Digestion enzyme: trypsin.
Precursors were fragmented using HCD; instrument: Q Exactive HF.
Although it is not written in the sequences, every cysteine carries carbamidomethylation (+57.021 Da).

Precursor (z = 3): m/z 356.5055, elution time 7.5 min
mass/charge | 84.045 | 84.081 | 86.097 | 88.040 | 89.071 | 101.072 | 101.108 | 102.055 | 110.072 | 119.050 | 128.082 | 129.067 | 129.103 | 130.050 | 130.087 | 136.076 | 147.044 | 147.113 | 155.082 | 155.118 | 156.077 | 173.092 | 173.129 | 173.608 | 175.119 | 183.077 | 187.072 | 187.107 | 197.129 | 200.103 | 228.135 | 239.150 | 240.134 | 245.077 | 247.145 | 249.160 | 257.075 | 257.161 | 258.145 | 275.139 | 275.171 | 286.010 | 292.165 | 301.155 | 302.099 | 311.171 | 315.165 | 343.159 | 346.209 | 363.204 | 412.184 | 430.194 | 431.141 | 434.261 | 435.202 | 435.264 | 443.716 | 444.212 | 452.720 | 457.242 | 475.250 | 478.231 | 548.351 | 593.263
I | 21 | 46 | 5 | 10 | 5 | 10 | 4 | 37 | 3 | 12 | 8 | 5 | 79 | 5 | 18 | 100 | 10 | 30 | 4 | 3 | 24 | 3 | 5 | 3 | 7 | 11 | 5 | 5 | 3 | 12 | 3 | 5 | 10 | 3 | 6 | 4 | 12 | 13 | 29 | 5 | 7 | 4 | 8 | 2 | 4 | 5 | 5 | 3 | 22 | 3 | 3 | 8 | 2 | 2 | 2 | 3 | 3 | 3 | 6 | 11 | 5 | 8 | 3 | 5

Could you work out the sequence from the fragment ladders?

Neutral precursor mass: 1066.495 Da, from m/z 356.5055 at charge 3+.

y series read C-terminus first; origin at water plus a proton (19.018):
y1 147.113: +128.095 = K
y2 275.171: +128.058 = Q
y3 346.209: +71.038 = A
y4 475.250: +129.041 = E
MH+ minus the last y ion: 592.25 = an unread stretch

Start at 1.007 (a proton) and follow the b series from the N-terminus:
b2 292.165: +291.158 = maybe K + Y; order not shown
b3 363.204: +71.039 = A
b4 478.231: +115.027 = D
b5 593.263: +115.032 = D

What the steps support is [gap 291.158]ADDEAQK; they leave the rest open.

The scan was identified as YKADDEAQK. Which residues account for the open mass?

The gap of 291.158 is YK, calculated 291.158.
The whole peptide comes to 1066.493 Da, against 1066.495 measured.

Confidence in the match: 0.99
Peak identities: imm E-H2O 84.05, imm K-NH3 84.08, imm D 88.04, imm Q 101.07, imm K 101.11, imm E 102.06, y1-H2O 129.10, y1-NH3 130.09, imm Y 136.08, y1 147.11, y3^2 173.61, y2-H2O 257.16, y2-NH3 258.15, b2-NH3 275.14, y2 275.17, b2 292.17, int(ADD) 302.10, int(KAD) 315.17, y3 346.21, b3 363.20, int(KADD) 430.19, int(ADDE) 431.14, y8-H2O^2 443.72, y8-NH3^2 444.21, y8^2 452.72, y4-H2O 457.24, y4 475.25, b4 478.23, b5 593.26